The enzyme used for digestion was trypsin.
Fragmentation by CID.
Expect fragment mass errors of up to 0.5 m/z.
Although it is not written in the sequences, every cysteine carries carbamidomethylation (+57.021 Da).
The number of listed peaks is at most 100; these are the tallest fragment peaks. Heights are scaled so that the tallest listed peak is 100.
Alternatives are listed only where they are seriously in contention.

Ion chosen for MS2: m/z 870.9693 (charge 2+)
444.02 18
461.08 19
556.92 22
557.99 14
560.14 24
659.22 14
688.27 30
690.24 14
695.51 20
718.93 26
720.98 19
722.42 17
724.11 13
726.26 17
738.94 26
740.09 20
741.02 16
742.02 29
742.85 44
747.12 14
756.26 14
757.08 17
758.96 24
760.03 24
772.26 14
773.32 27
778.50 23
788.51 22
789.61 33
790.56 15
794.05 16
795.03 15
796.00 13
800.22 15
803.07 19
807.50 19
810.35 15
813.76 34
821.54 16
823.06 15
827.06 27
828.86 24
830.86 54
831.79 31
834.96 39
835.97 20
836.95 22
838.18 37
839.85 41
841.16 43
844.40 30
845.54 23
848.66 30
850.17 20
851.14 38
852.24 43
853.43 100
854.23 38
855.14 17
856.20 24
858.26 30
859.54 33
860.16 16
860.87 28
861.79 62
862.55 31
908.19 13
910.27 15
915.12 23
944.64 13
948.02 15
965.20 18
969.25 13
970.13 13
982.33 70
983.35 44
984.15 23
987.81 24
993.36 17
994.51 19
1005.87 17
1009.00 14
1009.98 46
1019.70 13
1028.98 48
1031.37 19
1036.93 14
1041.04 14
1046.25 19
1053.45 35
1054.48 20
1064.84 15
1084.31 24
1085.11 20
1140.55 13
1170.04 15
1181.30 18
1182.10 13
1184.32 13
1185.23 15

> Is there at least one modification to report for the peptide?
Modifications to report: none.

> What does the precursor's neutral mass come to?
First m/z − 1.00728, then × 2: 1739.924 Da.

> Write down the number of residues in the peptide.
The peptide is 16 residues long.

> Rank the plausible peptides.
ALENEMAPILVVATNR
Confidence: almost certain
Also possible: none

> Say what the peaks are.
mz,ion
461.08,y4
560.14,y5
659.22,y6
772.26,y7
982.33,y9
1053.45,y10
556.92,b5
688.27,b6
856.20,b8
969.25,b9
861.79,prec-H2O++
983.35,y9 M+1
1054.48,y10 M+1

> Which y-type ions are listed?
y4, y5, y6, y7, y9 and y10.

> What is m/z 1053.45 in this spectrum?
That peak, m/z 1053.45, is y10: the last 10 residues (APILVVATNR), charge 1+.